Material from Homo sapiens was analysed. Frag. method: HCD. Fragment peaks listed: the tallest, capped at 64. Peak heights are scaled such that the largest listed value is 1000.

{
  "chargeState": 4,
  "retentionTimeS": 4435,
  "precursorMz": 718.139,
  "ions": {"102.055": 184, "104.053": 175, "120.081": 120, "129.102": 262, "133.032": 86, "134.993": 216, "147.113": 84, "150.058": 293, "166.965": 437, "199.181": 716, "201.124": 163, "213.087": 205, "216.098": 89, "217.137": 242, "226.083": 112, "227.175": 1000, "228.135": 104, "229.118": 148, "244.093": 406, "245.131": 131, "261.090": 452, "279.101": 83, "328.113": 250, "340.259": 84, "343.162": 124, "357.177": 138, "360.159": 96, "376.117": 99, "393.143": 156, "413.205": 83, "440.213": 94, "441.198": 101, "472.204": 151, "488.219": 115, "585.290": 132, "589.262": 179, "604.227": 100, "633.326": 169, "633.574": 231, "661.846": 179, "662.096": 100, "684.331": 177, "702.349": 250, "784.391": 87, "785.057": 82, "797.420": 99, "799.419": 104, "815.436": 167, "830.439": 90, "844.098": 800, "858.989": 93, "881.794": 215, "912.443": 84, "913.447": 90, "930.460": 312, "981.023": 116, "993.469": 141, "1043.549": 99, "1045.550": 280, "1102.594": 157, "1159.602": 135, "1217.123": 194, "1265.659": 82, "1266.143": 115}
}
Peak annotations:
- 147.113: y1 +K
- 1102.594: y9
- 858.989: y15^2
- 981.023: y17^2 +DE
- 1045.550: y18^2 +E
- 1159.602: y20^2 +DI
- 1217.123: y21^2 +D
- 844.098: y22^3 +P
- 633.326: y22^4
- 881.794: y23^3 +L
- 227.175: b2 +IL
- 340.259: b3 +L
- 129.102: y1-H2O
- 199.181: a2
- 328.113: int PDD
- 441.198: int LPDD
- 102.055: imm. E
- 633.574: y22^4 iso1
Matches: {"ILLPDDIEDESTGLKKIEEQLTLEK": "highly likely, 90%"}
PTMs: none
Chemical formula: C126H213N29O46
Share of listed intensity explained: 41%
Bond coverage: 9 of 24
Protein match: Leukocyte elastase inhibitor (SERPINB1, P30740)
Species: Homo sapiens
Measured neutral mass: 2868.527 Da